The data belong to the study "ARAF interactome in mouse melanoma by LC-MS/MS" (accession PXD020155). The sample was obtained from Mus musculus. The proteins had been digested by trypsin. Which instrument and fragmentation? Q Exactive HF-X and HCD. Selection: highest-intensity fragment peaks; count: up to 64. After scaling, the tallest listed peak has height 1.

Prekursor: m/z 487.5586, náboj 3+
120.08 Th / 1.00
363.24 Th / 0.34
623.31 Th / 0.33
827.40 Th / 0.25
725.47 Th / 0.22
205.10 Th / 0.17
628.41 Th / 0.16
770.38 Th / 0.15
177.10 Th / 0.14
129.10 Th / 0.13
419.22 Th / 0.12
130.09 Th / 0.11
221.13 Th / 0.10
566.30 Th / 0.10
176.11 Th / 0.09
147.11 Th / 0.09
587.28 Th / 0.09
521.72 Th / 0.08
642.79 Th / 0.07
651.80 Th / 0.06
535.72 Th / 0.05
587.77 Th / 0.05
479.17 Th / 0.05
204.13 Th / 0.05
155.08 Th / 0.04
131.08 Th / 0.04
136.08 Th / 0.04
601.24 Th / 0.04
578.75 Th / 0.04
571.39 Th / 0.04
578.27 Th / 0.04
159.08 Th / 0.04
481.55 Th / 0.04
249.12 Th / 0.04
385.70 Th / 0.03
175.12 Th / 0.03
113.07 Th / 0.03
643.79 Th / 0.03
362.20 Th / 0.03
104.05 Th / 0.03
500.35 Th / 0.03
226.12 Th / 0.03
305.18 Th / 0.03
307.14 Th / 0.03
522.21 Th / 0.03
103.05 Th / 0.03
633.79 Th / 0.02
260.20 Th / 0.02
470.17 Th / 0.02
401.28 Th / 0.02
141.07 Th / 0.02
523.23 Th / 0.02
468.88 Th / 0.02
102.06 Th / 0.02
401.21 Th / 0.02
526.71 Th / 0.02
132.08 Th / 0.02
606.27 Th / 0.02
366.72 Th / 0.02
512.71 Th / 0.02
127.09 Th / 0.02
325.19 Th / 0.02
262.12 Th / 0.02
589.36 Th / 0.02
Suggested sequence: GTEGLSASESLMLK, carrying a calcium ion in place of two protons (+37.947 Da) at an undetermined site, probability 0.40
Fragment matches:
| m/z | ion |
|---|---|
| 102.06 | immonium E |
| 104.05 | immonium M |
| 129.10 | y(1)-H2O |
| 130.09 | y(1)-NH3 |
| 131.08 | a(2) |
| 141.07 | b(2)-H2O |
| 147.11 | y(1) |
| 159.08 | b(2) |
| 260.20 | y(2) |
| 481.55 | precursor-H2O 3+ |
| 578.27 | y(11)-H2O 2+ |
| 587.28 | y(11) 2+ |
| 642.79 | y(12)-H2O 2+ |
| 651.80 | y(12) 2+ |